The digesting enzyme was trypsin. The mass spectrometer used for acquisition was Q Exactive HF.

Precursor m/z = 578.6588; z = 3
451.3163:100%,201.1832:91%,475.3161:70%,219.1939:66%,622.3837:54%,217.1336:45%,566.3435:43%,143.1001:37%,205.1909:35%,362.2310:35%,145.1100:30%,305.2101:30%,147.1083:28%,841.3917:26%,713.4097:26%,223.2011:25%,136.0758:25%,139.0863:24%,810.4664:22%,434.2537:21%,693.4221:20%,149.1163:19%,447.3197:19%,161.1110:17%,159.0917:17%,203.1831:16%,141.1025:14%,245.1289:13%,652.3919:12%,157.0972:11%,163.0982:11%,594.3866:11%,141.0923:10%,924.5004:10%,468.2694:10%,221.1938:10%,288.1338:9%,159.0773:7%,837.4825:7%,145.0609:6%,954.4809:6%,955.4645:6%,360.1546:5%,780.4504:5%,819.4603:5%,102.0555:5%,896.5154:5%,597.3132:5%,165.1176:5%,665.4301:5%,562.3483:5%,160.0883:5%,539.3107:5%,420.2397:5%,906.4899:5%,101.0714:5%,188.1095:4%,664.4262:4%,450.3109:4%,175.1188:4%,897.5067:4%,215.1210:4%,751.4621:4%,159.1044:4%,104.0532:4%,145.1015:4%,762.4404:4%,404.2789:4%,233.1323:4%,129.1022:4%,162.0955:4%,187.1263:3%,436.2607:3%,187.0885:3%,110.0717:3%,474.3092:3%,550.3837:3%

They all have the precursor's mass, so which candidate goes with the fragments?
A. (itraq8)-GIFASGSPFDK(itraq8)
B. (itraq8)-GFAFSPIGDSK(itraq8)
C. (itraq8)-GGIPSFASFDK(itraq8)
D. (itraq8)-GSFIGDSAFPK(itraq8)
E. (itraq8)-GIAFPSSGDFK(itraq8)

A

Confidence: 99%
Annotation:
- 305.2101: tag ion
- 360.1546: int. PFD
- 362.2310: b1
- 447.3197: a2
- 451.3163: y1
- 475.3161: b2
- 566.3435: y2
- 594.3866: a3
- 622.3837: b3
- 665.4301: a4
- 693.4221: b4
- 713.4097: y3
- 762.4404: b5-H2O
- 780.4504: b5
- 810.4664: y4
- 819.4603: b6-H2O
- 837.4825: b6
- 896.5154: a7
- 897.5067: y5
- 906.4899: b7-H2O
- 924.5004: b7